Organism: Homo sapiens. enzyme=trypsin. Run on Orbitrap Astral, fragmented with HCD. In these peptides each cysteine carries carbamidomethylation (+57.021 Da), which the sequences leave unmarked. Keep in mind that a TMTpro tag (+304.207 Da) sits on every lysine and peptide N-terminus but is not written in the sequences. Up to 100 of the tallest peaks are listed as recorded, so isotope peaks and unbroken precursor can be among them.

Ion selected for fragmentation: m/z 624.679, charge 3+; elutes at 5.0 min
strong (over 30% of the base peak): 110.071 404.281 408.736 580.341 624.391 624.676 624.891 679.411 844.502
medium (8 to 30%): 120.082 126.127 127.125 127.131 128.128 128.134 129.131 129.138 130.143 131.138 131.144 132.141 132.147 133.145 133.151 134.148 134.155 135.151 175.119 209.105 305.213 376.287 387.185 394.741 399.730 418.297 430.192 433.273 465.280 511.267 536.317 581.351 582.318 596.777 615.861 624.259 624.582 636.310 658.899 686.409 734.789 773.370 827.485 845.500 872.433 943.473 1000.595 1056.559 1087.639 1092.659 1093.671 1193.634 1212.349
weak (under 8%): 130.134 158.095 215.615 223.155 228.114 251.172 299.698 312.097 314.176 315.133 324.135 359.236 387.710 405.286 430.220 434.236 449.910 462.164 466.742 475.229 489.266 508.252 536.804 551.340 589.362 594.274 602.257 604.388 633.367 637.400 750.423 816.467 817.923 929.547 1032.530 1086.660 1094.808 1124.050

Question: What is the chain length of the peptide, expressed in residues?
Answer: Length: 13 residues.

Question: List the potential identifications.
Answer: QFVHLAVHAENFR
Confidence in the match: very strong

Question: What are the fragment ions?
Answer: 175.119 = y(1), 636.310 = y(5), 773.370 = y(6), 387.185 = y(6)^2, 872.433 = y(7), 943.473 = y(8), 1056.559 = y(9), 433.273 = b(1), 580.341 = b(2), 679.411 = b(3), 816.467 = b(4), 408.736 = b(4)^2, 929.547 = b(5), 465.280 = b(5)^2, 1000.595 = b(6), 158.095 = y(1)-NH3, 399.730 = b(4)-H2O^2, 624.676 = p^3, 209.105 = int. HA, 110.071 = immonium H, 120.082 = immonium F, 305.213 = whole tag, 126.127 = reporter, 127.125 = reporter, 127.131 = reporter, 128.128 = reporter, 128.134 = reporter, 129.131 = reporter, 129.138 = reporter, 130.134 = reporter, 130.143 = reporter, 131.138 = reporter, 131.144 = reporter, 132.141 = reporter, 132.147 = reporter, 133.145 = reporter, 133.151 = reporter, 134.148 = reporter, 134.155 = reporter, 135.151 = reporter

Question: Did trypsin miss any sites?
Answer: None present.

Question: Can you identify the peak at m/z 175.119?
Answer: Ion y(1) is the peak at m/z 175.119: the last residue (R), charge 1+.

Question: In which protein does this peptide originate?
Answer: TBC1 domain family member 24 (TBC1D24, Q9ULP9), residues 329 to 341.